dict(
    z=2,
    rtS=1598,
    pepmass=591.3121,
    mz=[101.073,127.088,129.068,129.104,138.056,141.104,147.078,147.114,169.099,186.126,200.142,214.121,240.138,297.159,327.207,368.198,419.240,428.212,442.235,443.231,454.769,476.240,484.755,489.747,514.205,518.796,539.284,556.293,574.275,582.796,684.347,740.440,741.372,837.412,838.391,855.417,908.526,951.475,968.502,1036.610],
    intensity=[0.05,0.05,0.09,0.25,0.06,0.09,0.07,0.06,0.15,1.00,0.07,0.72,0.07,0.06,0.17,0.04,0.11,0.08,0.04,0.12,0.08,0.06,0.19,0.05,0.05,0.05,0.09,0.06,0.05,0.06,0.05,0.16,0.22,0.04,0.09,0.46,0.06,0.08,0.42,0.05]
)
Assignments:
a2 186.126
b2 214.121
y9 855.417
y10 968.502
y1-H2O 129.104
y8 741.372
y10(2+) 484.755
b3 327.207
y9-NH3 838.391
internal-GA 129.068
y10-NH3 951.475
y9(2+) 428.212
y5 556.293
prec-NH3(2+) 582.796
y10-NH3(2+) 476.240
y1 147.114
y7 684.347
internal-GA-CO 101.073
y9-H2O 837.412
First choice: NVINGGAHSANK
Match confidence: secure
Calculated mass: 1180.5949 Da; Error: +12.5 ppm; Backbone bonds with an ion: 6 of 11; Measured neutral mass: 1180.610 Da

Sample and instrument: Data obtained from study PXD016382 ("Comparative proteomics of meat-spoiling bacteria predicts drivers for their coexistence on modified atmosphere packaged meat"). Experimental condition: material: bacterial cells; medium: meat simulation medium; time: exponential growth phase. Proteolysis was carried out with trypsin. Instrument = Q Exactive HF-X; fragmentation = HCD.